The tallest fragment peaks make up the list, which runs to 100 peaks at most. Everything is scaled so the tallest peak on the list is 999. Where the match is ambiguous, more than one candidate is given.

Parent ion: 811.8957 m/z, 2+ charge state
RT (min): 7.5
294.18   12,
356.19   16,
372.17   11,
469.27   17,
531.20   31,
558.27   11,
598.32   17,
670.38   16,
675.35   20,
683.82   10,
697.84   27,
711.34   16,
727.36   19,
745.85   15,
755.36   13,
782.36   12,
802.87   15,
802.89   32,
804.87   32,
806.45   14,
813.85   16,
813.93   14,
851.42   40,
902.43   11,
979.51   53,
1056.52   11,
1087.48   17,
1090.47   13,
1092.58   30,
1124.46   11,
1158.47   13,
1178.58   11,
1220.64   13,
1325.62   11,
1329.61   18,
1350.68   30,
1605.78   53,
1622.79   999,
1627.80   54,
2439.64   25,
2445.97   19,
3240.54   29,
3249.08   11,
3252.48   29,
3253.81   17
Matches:
- (+57.02)-SEEQLKEEGIEFK | 0.35
- something else | 0.65
Measured neutral mass: 1621.777 Da
Identified fragments:
1622.79	precursor
979.51	y8
851.42	y7
802.89	precursor-H2O++
531.20	b4
1092.58	y9
675.35	y11++
1329.61	b11
1087.48	b9
755.36	b6-NH3
1220.64	y10
294.18	y2

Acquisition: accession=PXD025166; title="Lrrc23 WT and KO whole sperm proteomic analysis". Organism: Mus musculus. Sample conditions: material: sperm; genotype: wild type; extract: urea lysate, trypsin digest. The proteins underwent trypsin digestion. Mass spectrometer used: timsTOF Pro.